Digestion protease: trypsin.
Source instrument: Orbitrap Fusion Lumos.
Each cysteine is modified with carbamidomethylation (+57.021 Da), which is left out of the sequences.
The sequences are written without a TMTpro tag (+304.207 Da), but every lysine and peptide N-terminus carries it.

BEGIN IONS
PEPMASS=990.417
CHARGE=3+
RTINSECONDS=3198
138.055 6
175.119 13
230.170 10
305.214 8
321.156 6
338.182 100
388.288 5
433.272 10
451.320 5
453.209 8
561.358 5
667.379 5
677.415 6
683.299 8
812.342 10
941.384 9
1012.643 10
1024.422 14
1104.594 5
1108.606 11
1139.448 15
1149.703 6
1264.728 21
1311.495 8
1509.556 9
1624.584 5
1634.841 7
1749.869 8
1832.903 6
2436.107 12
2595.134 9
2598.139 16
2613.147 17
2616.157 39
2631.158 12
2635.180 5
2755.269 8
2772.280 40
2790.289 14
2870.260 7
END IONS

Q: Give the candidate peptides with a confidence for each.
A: QKFHDS[+79.9663]EGDDT[+79.9663]EETEDYR, very high

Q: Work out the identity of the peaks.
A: y1 175.119 | intact tag 305.214 | y2-NH3 321.156 | y2 338.182 | b1 433.272 | y3 453.209 | b6-H3PO4++ 667.379 | y5 683.299 | y6 812.342 | y7 941.384 | b3 1012.643 | y8-H3PO4 1024.422 | y9-H3PO4 1139.448 | b4 1149.703 | b5 1264.728 | y11-H3PO4 1311.495 | b9-H3PO4 1634.841 | b10-H3PO4 1749.869

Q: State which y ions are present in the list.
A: y1, y2, y3, y5, y6 and y7.

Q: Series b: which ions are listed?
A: b1, b3, b4 and b5.

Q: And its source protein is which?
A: Bcl-2-associated transcription factor 1 (Bclaf1, Q8K019), residues 390 to 407.